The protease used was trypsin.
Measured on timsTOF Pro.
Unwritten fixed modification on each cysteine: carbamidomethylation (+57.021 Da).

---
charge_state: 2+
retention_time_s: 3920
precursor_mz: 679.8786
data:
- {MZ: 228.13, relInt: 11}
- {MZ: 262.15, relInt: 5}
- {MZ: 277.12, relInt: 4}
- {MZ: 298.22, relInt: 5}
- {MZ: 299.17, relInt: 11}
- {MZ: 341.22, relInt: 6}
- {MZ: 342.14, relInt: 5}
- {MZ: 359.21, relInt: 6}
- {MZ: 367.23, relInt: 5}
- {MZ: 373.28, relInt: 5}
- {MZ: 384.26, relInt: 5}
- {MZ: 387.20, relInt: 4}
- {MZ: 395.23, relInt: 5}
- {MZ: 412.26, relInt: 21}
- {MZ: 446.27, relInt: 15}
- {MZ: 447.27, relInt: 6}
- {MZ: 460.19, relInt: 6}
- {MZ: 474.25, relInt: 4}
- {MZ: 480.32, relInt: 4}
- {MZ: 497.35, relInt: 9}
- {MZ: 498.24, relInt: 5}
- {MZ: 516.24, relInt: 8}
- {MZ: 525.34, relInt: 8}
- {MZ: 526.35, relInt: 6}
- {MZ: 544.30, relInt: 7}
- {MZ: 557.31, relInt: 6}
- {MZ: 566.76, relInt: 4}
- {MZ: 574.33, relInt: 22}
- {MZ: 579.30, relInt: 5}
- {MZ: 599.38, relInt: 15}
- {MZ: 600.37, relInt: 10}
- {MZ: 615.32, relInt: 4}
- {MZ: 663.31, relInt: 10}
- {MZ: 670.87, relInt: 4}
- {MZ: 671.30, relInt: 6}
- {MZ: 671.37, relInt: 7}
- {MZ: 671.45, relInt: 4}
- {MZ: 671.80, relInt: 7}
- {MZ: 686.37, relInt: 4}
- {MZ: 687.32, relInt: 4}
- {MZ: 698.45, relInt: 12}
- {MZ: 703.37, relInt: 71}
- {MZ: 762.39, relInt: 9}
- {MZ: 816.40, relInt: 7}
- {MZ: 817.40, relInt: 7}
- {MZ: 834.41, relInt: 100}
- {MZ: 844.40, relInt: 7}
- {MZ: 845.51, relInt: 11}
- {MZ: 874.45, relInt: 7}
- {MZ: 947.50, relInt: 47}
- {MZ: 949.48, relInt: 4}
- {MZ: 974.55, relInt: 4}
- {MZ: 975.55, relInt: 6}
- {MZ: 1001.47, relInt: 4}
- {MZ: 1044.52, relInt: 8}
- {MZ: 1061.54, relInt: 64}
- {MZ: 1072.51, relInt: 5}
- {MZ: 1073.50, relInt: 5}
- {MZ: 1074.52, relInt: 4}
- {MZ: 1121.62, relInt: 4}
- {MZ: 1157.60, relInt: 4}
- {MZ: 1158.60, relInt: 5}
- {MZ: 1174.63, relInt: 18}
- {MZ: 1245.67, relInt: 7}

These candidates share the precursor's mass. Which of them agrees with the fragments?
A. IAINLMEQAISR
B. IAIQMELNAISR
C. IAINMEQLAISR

Choose A, IAINLMEQAISR.

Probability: 99%
Peak assignments: 262.15 (y2), 446.27 (y4), 574.33 (y5), 703.37 (y6), 834.41 (y7), 947.50 (y8), 474.25 (y8++), 1061.54 (y9), 1174.63 (y10), 1245.67 (y11), 298.22 (b3), 412.26 (b4), 525.34 (b5), 557.31 (y5-NH3), 816.40 (y7-H2O), 1044.52 (y9-NH3), 1157.60 (y10-NH3), 579.30 (y10-NH3++), 395.23 (b4-NH3), 384.26 (a4), 497.35 (a5), 670.87 (p-H2O++), 671.37 (p-NH3++), 228.13 (int. IN), 299.17 (int. AIN), 341.22 (int. INL), 460.19 (int. MEQA), 1158.60 (y10-NH3 13C)